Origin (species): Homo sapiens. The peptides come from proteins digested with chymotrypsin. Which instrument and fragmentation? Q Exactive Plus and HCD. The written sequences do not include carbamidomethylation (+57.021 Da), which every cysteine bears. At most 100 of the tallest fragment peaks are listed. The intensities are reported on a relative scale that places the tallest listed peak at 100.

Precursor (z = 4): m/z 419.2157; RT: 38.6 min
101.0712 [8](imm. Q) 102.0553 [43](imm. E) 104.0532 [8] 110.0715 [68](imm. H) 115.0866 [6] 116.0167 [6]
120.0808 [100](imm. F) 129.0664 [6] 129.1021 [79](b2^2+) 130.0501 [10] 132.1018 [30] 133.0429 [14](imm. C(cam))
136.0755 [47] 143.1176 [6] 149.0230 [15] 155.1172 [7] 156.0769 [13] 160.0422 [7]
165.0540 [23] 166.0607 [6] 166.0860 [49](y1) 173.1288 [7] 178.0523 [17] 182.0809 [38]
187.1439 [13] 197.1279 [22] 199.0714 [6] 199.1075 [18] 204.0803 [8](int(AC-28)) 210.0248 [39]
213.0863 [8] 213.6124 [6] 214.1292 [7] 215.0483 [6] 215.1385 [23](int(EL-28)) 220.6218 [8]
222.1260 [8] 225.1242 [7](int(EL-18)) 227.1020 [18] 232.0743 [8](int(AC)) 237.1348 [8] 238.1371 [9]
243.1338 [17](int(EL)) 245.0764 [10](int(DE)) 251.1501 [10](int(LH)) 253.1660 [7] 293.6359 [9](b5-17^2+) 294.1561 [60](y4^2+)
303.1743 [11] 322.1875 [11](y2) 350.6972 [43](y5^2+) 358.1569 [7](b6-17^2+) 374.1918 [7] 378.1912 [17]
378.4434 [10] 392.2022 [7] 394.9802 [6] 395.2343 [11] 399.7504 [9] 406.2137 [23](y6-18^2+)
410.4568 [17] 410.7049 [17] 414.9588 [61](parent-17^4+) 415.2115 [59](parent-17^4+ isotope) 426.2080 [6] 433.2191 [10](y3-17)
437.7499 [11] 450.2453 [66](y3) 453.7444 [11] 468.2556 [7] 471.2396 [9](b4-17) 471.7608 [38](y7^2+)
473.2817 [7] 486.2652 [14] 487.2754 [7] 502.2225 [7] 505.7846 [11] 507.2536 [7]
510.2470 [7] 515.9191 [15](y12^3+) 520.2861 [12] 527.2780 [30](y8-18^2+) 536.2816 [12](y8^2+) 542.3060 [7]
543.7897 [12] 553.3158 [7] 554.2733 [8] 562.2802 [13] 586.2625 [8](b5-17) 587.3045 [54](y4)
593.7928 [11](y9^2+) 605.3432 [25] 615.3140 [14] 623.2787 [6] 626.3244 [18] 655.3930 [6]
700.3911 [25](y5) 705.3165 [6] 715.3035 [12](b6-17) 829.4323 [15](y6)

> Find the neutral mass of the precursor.
1672.834 Da. Working: subtract the proton mass 1.00728 from the m/z, then multiply by 4.

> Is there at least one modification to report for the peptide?
No reportable modification.

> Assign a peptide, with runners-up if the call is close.
KKACDELELHQRF, firm, 99%

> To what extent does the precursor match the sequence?
m/z calculated: 419.2162. Resulting error: -1.1 ppm.

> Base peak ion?
The ion at m/z 120.0808 is imm. F, corresponding to the immonium ion of phenylalanine.

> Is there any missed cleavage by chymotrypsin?
2 altogether: after L7 and L9.

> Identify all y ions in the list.
y1, y2, y3, y4, y5, y6, y7, y8, y9 and y12.